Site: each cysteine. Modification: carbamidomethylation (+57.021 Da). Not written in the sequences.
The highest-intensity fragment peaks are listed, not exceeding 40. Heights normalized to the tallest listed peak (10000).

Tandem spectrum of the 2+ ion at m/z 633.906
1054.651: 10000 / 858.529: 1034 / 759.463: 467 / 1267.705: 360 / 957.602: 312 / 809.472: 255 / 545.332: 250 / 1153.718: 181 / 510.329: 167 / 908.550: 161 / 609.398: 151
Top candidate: LVPVVK(+86.04)VAEVK (prob. 90%)
Molecular formula: C60H107N13O16
Bond coverage: 6 of 10
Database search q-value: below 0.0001
Source protein: Nicotinate-nucleotide pyrophosphorylase [carboxylating] (Qprt, Q91X91)
Position in protein: 81-91
Observed mass: 1265.797 Da
Annotated peaks:
ion	m/z
internal PVVK(+86.04)	510.329
y5+	545.332
internal PVVK(+86.04)V	609.398
y6+	759.463
y7+	858.529
y8+	957.602
y9+	1054.651
y10+	1153.718

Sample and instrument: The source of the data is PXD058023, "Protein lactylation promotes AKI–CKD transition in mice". The biological source of the sample is Mus musculus. Recorded for this sample: material: kidney. The peptides result from digestion with trypsin. The instrument was timsTOF Pro. These are deconvoluted peaks, so an ion of higher charge, the precursor included, can appear at its 1+ m/z.